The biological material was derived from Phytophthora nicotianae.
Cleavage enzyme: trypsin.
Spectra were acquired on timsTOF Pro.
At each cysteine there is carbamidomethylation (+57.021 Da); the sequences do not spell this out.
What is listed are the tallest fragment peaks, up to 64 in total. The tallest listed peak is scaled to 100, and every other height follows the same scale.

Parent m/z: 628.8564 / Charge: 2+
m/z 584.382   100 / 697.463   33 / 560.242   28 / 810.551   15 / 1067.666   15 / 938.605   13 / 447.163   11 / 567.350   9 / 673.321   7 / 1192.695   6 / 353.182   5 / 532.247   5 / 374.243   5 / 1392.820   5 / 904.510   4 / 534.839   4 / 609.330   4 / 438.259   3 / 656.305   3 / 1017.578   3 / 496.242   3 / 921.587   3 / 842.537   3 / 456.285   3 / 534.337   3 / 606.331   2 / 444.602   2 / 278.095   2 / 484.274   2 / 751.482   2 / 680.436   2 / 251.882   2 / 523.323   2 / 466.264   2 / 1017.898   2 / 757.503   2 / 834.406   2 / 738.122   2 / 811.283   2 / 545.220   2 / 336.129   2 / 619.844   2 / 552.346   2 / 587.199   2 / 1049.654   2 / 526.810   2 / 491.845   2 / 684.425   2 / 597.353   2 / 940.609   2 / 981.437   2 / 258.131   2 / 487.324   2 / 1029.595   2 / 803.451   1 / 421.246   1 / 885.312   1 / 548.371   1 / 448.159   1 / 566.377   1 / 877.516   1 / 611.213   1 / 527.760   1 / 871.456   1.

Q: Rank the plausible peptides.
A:
1. (+42.01)-M(+15.99)EQLIPIINK: 0.99

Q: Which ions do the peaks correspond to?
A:
y3 374.243
b3 447.163
y4 487.324
b4-CH4SO 496.242
a4 532.247
y9++ 534.337
b4 560.242
y5-NH3 567.350
y5 584.382
b5-CH4SO 609.330
precursor-H2O++ 619.844
b5-NH3 656.305
b5 673.321
y6-NH3 680.436
y6 697.463
y7 810.551
y8-NH3 921.587
y8 938.605
y9-H2O 1049.654
y9 1067.666

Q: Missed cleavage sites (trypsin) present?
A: Count: 0.

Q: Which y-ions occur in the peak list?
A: y3, y4, y5, y6, y7, y8 and y9.

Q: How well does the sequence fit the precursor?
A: The mass error is +10.8 ppm, as the calculated m/z is 628.8496.